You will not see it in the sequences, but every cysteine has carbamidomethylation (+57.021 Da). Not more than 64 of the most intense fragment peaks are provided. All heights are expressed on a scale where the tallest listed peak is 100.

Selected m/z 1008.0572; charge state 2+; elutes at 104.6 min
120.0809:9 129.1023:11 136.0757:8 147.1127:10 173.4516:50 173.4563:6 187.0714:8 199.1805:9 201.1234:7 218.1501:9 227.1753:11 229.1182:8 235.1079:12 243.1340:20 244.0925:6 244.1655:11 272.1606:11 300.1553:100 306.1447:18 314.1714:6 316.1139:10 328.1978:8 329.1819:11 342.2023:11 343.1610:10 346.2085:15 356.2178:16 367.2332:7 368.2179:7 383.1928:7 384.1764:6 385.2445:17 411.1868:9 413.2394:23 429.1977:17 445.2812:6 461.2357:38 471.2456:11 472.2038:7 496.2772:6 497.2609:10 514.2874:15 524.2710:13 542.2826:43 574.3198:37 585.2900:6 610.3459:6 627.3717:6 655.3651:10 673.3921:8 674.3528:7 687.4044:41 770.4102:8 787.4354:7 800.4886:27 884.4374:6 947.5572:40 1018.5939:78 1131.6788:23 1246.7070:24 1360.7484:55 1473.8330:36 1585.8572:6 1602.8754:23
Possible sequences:
  ADLLELNDIAFLLLDQAK, 0.99
Formula: C92H151N21O29 | Precursor mass error: +0.6 ppm | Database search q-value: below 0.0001 | Protein: Chaperone protein HtpG (htpG, A0AA86AMI3) | Location: 581-598 | Neutral mass: 2014.100 Da | Stretches of unproven order: A1-D2
Ion assignments: b3 = 300.1553, y9 = 1018.5939, y12 = 1360.7484, b5 = 542.2826, y6 = 687.4044, y8 = 947.5572, y4 = 461.2357, y5 = 574.3198, y13 = 1473.8330, y7 = 800.4886, y11 = 1246.7070, b4 = 413.2394, y10 = 1131.6788, y14 = 1602.8754, LE internal = 243.1340, a4 = 385.2445, LLE internal = 356.2178, a5 = 514.2874, y3 = 346.2085, b5-H2O = 524.2710, a3 = 272.1606, DLL internal = 342.2023, DLLE internal = 471.2456, LL internal = 227.1753, y1-H2O = 129.1023, y3-NH3 = 329.1819, b6 = 655.3651, LND internal = 343.1610, y1 = 147.1127, LL-CO internal = 199.1805, y2 = 218.1501, F immonium = 120.0809, DL internal = 229.1182, b2 = 187.0714, y3-H2O = 328.1978, ELND internal = 472.2038, y2-NH3 = 201.1234, b8 = 884.4374, y14-NH3 = 1585.8572, DQ internal = 244.0925, a6 = 627.3717, IAFL internal = 445.2812

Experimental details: Organisms in this study: Sulfurospirillum multivorans and Sulfurospirillum cavolei NBRC 109482. The digesting enzyme was trypsin. For these measurements the instrument was Orbitrap Fusion and fragmentation was done by HCD.